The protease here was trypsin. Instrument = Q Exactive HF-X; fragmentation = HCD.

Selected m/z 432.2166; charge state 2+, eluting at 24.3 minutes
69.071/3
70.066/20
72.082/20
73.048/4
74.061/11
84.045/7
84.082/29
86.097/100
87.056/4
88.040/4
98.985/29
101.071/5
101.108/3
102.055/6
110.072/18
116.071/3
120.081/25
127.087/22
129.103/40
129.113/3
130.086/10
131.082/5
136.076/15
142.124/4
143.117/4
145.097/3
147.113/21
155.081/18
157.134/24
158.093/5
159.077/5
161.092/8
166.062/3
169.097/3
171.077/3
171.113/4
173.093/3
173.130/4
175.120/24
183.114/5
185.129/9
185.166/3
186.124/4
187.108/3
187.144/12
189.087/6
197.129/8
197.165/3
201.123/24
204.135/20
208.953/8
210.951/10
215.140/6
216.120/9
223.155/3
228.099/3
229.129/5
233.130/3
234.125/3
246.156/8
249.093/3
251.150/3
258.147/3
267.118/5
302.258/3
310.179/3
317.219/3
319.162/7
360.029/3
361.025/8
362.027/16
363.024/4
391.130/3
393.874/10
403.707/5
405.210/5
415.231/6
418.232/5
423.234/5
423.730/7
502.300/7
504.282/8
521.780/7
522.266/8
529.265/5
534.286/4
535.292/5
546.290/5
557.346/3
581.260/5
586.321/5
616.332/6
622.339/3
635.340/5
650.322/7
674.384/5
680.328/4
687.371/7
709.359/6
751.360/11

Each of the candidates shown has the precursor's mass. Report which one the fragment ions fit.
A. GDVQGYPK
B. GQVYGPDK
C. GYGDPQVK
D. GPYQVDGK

D, that is, GPYQVDGK. Matches among the b and y ions: 2 for A, 2 for B, 3 for C and 8 for D.

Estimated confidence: high, 99%
Peak identities:
147.113  y1+
204.135  y2+
319.162  y3+
418.232  y4+
546.290  y5+
709.359  y6+
403.707  y7++
155.081  b2+
129.103  y1-H2O+
130.086  y1-NH3+
186.124  y2-H2O+
187.108  y2-NH3+
529.265  y5-NH3+
127.087  a2+
70.066  immonium P
72.082  immonium V
84.045  immonium Q-NH3
84.082  immonium K-NH3
88.040  immonium D
101.071  immonium Q
101.108  immonium K
136.076  immonium Y